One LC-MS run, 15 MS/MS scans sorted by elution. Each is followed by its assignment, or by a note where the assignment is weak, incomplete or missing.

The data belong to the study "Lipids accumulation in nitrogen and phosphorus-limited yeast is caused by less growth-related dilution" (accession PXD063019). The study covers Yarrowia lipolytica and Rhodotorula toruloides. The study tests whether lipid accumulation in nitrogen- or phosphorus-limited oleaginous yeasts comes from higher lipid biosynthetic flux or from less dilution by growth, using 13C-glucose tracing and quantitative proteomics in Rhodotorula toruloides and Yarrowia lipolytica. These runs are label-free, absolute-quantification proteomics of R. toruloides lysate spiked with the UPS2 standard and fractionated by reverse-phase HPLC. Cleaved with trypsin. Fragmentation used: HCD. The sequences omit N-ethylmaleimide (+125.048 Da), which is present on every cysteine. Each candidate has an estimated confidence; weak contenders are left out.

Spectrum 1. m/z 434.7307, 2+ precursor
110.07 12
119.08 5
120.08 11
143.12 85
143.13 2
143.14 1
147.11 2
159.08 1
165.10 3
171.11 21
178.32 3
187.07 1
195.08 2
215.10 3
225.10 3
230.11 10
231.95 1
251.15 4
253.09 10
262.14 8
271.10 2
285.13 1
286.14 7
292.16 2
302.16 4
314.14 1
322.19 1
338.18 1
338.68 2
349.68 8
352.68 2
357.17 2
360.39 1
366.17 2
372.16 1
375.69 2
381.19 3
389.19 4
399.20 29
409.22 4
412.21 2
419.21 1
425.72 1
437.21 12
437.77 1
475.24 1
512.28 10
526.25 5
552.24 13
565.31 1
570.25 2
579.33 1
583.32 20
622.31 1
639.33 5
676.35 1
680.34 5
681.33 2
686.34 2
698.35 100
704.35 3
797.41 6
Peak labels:
- 147.11: y1 +K
- 262.14: y2 +D
- 399.20: y3 +H
- 512.28: y4 +L
- 583.32: y5 +A
- 292.16: y5++
- 698.35: y6 +D
- 349.68: y6++
- 797.41: y7 +V
- 171.11: b2 +AV
- 286.14: b3 +D
- 357.17: b4 +A
- 381.19: y3-H2O
- 565.31: y5-H2O
- 680.34: y6-H2O
- 681.33: y6-NH3
- 143.12: a2
- 425.72: prec-H2O++
- 159.08: internal DA-CO
- 187.07: internal DA
- 215.10: internal VD
- 225.10: internal HD-CO
- 251.15: internal LH
- 253.09: internal HD
- 322.19: internal ALH
- 366.17: internal LHD
- 437.21: internal DALH
- 110.07: H immonium
Leading candidate: AVDALHDK, 95%
Modifications: none | Monoisotopic mass: 867.4450 Da

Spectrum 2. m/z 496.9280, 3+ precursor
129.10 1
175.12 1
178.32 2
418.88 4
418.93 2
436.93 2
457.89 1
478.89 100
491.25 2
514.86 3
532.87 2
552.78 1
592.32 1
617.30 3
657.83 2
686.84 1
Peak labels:
- 175.12: y1 +R
- 552.78: y10++
- 617.30: y11++ +E
- 592.32: b11++
- 657.83: b12++ +M
- 686.84: y12-NH3++
- 491.25: prec-NH3+++
Leading candidate: VRESGLRGEQAMR, 90%
Modifications: none | Monoisotopic mass: 1487.7627 Da

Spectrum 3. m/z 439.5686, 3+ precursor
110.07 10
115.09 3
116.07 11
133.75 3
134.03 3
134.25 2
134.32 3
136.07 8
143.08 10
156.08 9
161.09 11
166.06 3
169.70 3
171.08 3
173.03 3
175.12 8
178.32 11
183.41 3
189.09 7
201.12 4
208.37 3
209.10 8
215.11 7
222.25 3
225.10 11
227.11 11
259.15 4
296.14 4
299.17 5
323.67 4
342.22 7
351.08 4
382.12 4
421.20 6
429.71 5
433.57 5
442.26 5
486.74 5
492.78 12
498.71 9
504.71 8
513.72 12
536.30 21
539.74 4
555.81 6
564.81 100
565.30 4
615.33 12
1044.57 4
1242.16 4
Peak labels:
- 175.12: y1 +R
- 442.26: y8++
- 492.78: y9++ +T
- 536.30: y10++ +S
- 564.81: y11++ +G
- 615.33: y12++ +T
- 189.09: b2 +ST
- 555.81: y11-H2O++
- 171.08: b2-H2O
- 161.09: a2
- 433.57: prec-H2O+++
- 201.12: internal SL
Leading candidate: STGSTASLSRPPR, 98%
Modifications: none | Monoisotopic mass: 1315.6844 Da | Protein's organism: Rhodotorula toruloides

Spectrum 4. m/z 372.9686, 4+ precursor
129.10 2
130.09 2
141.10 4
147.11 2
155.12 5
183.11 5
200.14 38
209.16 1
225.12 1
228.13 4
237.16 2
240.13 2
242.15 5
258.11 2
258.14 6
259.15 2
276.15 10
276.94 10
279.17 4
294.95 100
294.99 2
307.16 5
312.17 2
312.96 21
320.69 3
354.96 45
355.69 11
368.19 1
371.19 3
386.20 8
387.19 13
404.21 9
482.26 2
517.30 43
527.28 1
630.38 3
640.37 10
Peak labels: none made
Leading candidate: unassigned

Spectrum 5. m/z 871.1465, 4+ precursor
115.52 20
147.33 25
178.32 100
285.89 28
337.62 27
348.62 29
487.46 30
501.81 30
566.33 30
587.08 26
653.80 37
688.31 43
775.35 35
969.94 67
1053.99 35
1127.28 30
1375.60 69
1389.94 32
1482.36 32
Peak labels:
- 1375.60: y14
- 688.31: y14++
- 969.94: b19++
- 1053.99: b21++ +PA
- 653.80: b13-H2O++
Leading candidate: M(+15.99)PSPAHPHPSPATPSSSQQPAPASTTEGDAADGQR, 60%

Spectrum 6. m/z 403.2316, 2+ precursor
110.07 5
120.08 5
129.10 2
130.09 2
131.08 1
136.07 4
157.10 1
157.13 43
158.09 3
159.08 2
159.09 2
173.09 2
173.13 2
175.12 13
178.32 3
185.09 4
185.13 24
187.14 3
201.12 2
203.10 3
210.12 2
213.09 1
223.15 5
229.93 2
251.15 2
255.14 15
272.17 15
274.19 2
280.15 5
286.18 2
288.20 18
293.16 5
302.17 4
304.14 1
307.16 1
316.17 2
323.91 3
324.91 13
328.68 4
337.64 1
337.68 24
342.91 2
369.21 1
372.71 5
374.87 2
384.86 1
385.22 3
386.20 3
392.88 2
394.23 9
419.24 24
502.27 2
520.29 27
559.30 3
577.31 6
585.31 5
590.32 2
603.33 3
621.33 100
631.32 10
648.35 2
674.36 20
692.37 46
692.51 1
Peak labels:
- 175.12: y1 +R
- 272.17: y2 +P
- 419.24: y3 +F
- 520.29: y4 +T
- 621.33: y5 +T
- 692.37: y6 +A
- 185.13: b2 +LA
- 286.18: b3 +T
- 158.09: y1-NH3
- 255.14: y2-NH3
- 502.27: y4-H2O
- 603.33: y5-H2O
- 302.17: y5-H2O++
- 674.36: y6-H2O
- 337.68: y6-H2O++
- 369.21: b4-H2O
- 157.13: a2
- 394.23: prec-H2O++
- 173.09: internal AT
- 185.09: internal TT-H2O
- 203.10: internal TT
- 120.08: F immonium
Leading candidate: LATTFPR, 95%
Modifications: none | Monoisotopic mass: 804.4494 Da

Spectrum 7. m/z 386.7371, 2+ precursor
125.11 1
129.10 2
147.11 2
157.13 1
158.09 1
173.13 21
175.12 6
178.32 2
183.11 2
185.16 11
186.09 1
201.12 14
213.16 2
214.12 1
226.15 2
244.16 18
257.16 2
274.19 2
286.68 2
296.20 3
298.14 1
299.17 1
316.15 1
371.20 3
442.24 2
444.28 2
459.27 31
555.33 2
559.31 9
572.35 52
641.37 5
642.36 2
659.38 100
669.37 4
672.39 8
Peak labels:
- 175.12: y1 +R
- 274.19: y2 +V
- 459.27: y4 +AN
- 572.35: y5 +L
- 286.68: y5++
- 659.38: y6 +S
- 201.12: b2 +IS
- 158.09: y1-NH3
- 257.16: y2-NH3
- 371.20: y3-NH3
- 442.24: y4-NH3
- 555.33: y5-NH3
- 641.37: y6-H2O
- 642.36: y6-NH3
- 183.11: b2-H2O
- 296.20: b3-H2O
- 173.13: a2
- 186.09: internal AN
- 214.12: internal NV
- 299.17: internal LAN
Leading candidate: ISLANVR, 85%
Modifications: none | Monoisotopic mass: 771.4603 Da

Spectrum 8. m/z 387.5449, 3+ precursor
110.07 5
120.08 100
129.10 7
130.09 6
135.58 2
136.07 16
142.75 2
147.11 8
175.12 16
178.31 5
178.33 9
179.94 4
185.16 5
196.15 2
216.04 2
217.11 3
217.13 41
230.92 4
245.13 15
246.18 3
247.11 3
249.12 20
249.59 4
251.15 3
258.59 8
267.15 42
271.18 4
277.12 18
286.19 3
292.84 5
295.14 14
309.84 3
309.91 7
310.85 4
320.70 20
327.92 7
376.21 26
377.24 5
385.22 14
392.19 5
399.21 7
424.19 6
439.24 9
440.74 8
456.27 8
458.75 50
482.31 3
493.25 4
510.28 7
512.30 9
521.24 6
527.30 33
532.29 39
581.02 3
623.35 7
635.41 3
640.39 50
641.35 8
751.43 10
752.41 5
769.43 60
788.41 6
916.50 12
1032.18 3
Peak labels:
- 147.11: y1 +K
- 392.19: y4 +GMG
- 521.24: y5 +E
- 527.30: b5
- 640.39: b6 +I
- 320.70: b6++
- 769.43: b7 +E
- 385.22: b7++
- 129.10: y1-H2O
- 130.09: y1-NH3
- 120.08: b2-H2O++
- 510.28: b5-NH3
- 751.43: b7-H2O
- 376.21: b7-H2O++
- 286.19: a3
- 399.21: internal QGRG
Leading candidate: KQGRGIEGMGK, 55%

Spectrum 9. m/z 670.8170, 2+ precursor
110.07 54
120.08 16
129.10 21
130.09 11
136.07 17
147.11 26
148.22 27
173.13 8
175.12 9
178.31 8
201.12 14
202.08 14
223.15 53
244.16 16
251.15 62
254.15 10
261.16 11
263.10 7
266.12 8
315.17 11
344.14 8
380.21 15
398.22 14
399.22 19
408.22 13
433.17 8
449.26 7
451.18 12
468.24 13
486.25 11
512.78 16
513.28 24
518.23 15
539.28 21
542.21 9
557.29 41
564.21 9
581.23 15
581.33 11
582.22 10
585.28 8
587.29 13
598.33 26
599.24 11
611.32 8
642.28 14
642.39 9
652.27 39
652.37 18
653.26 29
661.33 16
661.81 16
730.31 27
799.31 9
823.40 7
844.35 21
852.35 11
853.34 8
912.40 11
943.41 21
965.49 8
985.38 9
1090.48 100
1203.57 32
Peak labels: none made
Leading candidate: unknown

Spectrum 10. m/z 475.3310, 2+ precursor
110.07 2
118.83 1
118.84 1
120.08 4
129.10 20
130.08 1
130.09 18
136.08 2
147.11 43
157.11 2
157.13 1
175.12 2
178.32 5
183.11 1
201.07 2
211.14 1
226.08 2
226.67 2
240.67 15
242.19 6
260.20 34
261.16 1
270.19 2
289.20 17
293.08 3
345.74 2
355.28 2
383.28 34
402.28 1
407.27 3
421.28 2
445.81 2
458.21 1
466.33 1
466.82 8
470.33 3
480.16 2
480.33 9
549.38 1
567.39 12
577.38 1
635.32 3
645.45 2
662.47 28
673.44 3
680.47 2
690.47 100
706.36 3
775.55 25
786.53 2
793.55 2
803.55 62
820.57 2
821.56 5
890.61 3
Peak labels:
- 147.11: y1 +K
- 260.20: y2 +L
- 470.33: y4 +PL
- 567.39: y5 +P
- 680.47: y6 +L
- 793.55: y7 +I
- 270.19: b2 +RI
- 383.28: b3 +L
- 480.33: b4 +P
- 240.67: b4++
- 577.38: b5 +P
- 289.20: b5++
- 690.47: b6 +L
- 345.74: b6++
- 803.55: b7 +L
- 402.28: b7++
- 129.10: y1-H2O
- 130.09: y1-NH3
- 242.19: y2-H2O
- 673.44: b6-NH3
- 786.53: b7-NH3
- 355.28: a3
- 662.47: a6
- 775.55: a7
- 466.33: prec-H2O++
- 466.82: prec-NH3++
- 211.14: internal LP
- 421.28: internal ILPP
Leading candidate: RILPPLLK, 90%
Modifications: none | Monoisotopic mass: 948.6484 Da

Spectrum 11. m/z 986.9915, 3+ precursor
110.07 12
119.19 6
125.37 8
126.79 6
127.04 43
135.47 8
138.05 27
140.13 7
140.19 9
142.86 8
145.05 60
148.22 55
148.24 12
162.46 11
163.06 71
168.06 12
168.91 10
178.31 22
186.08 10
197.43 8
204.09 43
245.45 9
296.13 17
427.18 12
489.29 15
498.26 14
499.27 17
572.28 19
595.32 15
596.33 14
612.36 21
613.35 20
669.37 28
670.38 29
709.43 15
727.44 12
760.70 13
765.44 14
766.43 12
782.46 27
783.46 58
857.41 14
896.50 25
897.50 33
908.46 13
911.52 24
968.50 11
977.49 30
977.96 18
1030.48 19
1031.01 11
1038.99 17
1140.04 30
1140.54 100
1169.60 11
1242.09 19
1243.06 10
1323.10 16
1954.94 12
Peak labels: none made
Leading candidate: not identified

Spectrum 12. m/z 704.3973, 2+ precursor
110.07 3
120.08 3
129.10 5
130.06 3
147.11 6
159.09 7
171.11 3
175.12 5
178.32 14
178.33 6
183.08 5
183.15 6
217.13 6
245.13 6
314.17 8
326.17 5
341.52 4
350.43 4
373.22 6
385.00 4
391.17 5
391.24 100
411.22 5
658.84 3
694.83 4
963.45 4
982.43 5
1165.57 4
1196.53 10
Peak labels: none made
Leading candidate: none found

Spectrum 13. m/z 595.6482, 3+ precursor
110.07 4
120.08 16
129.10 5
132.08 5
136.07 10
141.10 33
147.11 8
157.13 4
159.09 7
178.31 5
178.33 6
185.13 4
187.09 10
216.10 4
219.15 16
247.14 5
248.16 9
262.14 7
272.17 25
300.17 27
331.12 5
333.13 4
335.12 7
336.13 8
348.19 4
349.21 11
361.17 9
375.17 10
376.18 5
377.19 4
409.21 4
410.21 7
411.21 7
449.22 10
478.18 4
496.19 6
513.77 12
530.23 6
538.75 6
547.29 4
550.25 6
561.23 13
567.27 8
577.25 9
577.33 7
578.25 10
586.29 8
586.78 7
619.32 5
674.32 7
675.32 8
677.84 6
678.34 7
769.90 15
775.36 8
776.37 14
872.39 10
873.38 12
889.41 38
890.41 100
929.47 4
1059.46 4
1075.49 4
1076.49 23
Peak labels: none made
Leading candidate: no reliable match
A peptide near this m/z would explain some peaks: IWNTIGECK/2 at m/z 594.79, with y1 147.11, b2 300.17, y2 375.17, y4 561.23, y5 674.32, y6 775.36, y7 889.41, y8 1075.49

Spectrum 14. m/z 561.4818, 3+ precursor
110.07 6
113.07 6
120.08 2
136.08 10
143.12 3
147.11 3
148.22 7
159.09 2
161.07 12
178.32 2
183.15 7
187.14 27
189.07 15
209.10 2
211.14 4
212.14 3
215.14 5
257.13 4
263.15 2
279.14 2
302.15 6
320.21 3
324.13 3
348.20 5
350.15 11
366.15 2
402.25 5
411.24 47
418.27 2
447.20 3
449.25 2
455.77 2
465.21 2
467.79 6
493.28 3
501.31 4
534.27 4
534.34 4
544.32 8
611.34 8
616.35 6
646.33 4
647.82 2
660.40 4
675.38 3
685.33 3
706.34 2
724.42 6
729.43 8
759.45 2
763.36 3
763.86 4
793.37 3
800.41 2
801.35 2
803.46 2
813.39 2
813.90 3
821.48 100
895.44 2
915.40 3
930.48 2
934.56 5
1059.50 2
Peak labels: none made
Leading candidate: no peptide assigned
A peptide near this m/z would explain some peaks: GMIPLSTYLK/2 at m/z 561.81, with y1 147.11, b2 189.07, b3 302.15, y5 611.34, y6 724.42, y7 821.48, y8 934.56

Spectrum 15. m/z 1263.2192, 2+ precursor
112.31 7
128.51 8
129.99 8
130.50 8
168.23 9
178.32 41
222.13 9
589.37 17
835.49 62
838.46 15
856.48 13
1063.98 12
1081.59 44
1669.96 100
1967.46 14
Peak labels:
- 1081.59: y11
- 1669.96: y17
- 835.49: y17++
- 856.48: b8
- 838.46: b8-H2O
- 589.37: internal PPPALI
Leading candidate: ILETQASLPPPALIPPTTTAAAPVR, 60%